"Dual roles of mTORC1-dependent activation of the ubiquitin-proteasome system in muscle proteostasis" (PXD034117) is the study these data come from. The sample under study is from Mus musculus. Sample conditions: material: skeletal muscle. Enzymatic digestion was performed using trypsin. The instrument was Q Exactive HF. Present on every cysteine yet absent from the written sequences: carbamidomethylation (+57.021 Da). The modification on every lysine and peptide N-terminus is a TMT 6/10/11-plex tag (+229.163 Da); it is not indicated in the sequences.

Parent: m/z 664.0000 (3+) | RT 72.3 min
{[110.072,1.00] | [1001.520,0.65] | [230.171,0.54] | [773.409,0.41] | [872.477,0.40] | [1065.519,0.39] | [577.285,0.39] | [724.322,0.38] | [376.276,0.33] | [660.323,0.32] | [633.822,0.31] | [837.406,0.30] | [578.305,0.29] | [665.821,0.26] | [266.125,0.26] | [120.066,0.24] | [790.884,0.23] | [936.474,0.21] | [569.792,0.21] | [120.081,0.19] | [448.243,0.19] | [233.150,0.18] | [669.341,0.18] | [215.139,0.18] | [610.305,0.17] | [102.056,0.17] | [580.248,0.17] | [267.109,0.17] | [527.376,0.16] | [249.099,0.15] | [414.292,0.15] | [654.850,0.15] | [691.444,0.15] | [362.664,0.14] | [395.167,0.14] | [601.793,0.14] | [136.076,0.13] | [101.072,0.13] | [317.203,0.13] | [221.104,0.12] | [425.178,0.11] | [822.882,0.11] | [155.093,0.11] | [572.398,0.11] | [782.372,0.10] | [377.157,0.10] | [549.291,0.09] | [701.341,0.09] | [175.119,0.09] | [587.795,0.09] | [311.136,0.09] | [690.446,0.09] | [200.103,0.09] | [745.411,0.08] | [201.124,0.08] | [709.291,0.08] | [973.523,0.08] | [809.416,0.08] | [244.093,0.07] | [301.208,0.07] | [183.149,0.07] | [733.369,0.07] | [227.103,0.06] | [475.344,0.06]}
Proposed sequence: SMEM(+15.99)LVEHQAQDILT (almost certain, 99%)
Theoretical neutral mass: 1988.9750 Da; Mass error: +1.6 ppm; Intensity explained: 58%; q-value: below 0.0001; Source protein: 26S proteasome non-ATPase regulatory subunit 13 (Psmd13, Q9WVJ2); Location: 362-376; Precursor neutral mass: 1988.978 Da; Order not fixed by the main ion series: Q11-D12
Interpreted peaks: 110.07 (Imm-H) | 1001.52 (b7-CH4SO) | 230.17 (tag ion) | 773.41 (b5-CH4SO) | 872.48 (b6-CH4SO) | 1065.52 (b7) | 577.29 (b3) | 724.32 (b4) | 660.32 (b4-CH4SO) | 837.41 (b5) | 665.82 (b9 2+) | 120.07 (y1) | 936.47 (b6) | 448.24 (b2) | 233.15 (y2) | 215.14 (y2-H2O) | 102.06 (y1-H2O) | 395.17 (int(EHQ)) | 601.79 (b8 2+) | 101.07 (Imm-Q) | 317.20 (b1) | 822.88 (b12 2+) | 377.16 (int(EHQ-H2O)) | 549.29 (a3) | 701.34 (b10 2+) | 809.42 (a5)